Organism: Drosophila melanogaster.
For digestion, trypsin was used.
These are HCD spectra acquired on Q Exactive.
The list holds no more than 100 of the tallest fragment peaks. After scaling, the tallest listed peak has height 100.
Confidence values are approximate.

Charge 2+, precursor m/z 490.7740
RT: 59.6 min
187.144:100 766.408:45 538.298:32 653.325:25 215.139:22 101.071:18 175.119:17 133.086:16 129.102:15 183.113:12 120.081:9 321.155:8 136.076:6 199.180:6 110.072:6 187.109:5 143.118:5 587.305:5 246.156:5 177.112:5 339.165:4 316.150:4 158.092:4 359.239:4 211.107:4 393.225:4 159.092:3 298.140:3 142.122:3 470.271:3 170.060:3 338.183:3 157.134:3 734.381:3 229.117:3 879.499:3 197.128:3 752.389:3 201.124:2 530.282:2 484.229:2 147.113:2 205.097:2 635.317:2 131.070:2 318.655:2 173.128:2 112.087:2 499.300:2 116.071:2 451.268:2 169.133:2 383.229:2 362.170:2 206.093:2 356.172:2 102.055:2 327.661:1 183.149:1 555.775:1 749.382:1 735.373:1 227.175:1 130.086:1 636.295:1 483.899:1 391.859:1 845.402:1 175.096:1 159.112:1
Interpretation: TLLDSLYR
Reliability: high
Other contenders: none
Modifications: none; Mass error: -0.4 ppm; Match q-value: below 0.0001; Organism: Drosophila melanogaster; Order not shown by the fragments: none
Peaks accounted for: 112.087 imm. R-NH3, 136.076 imm. Y, 158.092 y(1)-NH3, 173.128 internal SL-CO, 175.119 y(1), 183.113 internal SL-H2O, 187.144 a(2), 197.128 b(2)-H2O, 199.180 internal LL-CO, 201.124 internal SL, 215.139 b(2), 227.175 internal LL, 229.117 internal LD, 298.140 internal LDS-H2O, 316.150 internal LDS, 318.655 y(5)-NH3++, 321.155 y(2)-NH3, 338.183 y(2), 451.268 y(3), 530.282 b(5), 538.298 y(4), 635.317 y(5)-H2O, 636.295 y(5)-NH3, 653.325 y(5), 749.382 y(6)-NH3, 766.408 y(6), 879.499 y(7)